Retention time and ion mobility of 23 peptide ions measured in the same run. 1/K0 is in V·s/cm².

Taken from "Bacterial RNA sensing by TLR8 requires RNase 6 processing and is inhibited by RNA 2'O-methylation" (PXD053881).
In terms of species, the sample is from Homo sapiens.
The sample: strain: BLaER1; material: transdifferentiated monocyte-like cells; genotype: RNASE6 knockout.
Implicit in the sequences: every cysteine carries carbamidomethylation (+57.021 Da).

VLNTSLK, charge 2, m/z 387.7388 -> 1/K0 0.750, RT 14.4 min
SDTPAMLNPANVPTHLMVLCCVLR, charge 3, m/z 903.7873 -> 1/K0 0.999, RT 87.2 min
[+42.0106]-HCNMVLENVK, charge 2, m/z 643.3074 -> 1/K0 0.934, RT 34.6 min
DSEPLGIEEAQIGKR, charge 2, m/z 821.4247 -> 1/K0 1.051, RT 44.8 min
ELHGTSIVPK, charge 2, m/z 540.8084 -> 1/K0 0.872, RT 16.5 min
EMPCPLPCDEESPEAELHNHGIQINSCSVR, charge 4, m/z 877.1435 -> 1/K0 0.991, RT 65.8 min
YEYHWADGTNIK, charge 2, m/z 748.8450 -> 1/K0 1.007, RT 37.8 min
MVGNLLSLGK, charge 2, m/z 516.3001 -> 1/K0 0.838, RT 61.8 min
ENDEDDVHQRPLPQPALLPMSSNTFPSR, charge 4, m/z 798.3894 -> 1/K0 1.025, RT 67.9 min
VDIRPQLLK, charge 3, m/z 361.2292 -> 1/K0 0.728, RT 40.1 min
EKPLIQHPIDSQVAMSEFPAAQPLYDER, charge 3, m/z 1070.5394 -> 1/K0 1.053, RT 71.3 min
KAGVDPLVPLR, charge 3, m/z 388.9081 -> 1/K0 0.749, RT 37.4 min
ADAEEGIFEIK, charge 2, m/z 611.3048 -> 1/K0 0.904, RT 57.8 min
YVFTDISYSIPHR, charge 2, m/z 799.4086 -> 1/K0 1.064, RT 66.0 min
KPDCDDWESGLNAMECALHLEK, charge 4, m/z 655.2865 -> 1/K0 0.902, RT 83.2 min
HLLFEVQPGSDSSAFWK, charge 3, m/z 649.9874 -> 1/K0 0.853, RT 75.8 min
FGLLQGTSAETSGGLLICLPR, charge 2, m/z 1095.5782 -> 1/K0 1.218, RT 87.2 min
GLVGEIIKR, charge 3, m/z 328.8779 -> 1/K0 0.713, RT 34.9 min
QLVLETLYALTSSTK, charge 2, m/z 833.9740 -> 1/K0 1.093, RT 88.1 min
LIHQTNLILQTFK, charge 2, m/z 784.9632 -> 1/K0 1.069, RT 61.0 min
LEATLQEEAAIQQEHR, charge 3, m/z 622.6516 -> 1/K0 0.894, RT 37.4 min
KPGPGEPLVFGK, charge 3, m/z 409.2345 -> 1/K0 0.753, RT 31.0 min
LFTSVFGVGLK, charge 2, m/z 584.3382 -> 1/K0 0.900, RT 78.4 min